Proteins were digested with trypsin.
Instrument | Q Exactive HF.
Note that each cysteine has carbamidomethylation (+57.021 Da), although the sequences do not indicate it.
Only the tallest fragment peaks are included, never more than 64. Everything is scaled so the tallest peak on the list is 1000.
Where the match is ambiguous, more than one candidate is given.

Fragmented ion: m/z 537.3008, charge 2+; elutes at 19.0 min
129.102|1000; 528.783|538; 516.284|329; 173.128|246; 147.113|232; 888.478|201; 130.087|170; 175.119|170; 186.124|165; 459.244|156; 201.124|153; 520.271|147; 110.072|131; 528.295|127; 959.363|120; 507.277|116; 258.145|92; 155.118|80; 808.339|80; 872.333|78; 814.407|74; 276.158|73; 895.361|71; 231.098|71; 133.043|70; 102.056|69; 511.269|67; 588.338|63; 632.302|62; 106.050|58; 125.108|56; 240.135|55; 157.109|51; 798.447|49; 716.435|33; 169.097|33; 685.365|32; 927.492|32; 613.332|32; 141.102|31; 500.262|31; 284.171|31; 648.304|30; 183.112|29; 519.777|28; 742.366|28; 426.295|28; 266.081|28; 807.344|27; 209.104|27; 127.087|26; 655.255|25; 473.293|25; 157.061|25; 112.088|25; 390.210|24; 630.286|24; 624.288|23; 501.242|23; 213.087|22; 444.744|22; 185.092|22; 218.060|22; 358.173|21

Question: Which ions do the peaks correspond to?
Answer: 147.113 = y1 | 276.158 = y2 | 588.338 = y5 | 716.435 = y6 | 888.478 = y8 | 444.744 = y8^2 | 186.124 = b2 | 358.173 = b4 | 685.365 = b7 | 798.447 = b8 | 927.492 = b9 | 129.102 = y1-H2O | 130.087 = y1-NH3 | 258.145 = y2-H2O | 169.097 = b2-NH3 | 528.295 = prec-H2O^2 | 528.783 = prec-NH3^2 | 102.056 = imm E

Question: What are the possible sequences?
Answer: GKGDKAQIEK, 99%